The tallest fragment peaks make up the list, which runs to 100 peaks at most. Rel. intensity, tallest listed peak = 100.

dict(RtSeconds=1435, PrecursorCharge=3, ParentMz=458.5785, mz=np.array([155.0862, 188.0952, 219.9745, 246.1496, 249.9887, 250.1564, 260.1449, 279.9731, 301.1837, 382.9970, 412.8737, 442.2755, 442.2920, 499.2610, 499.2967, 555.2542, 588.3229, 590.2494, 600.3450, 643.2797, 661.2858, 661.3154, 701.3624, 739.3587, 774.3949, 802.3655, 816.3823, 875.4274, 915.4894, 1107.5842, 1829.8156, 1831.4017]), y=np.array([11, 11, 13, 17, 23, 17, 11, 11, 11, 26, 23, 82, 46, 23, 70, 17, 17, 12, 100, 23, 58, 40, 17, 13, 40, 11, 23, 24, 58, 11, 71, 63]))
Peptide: GEMKGSAITGPVAR [90%]
Modified residues: none
Chemical formula: C57H100N18O19S
Precursor error: +0.3 ppm
Intensity explained: 43%
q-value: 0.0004
Precursor neutral mass: 1372.714 Da
Order taken from the database: G1-S6, P11-R14
Matched peaks:
m/z 442.2755: y4+
m/z 499.2967: y5+
m/z 250.1564: y5++
m/z 600.3450: y6+
m/z 590.2494: b6+
m/z 661.2858: b7+
m/z 774.3949: b8+
m/z 875.4274: b9+
m/z 643.2797: b7-H2O+

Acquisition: Peptides were produced with trypsin as the protease.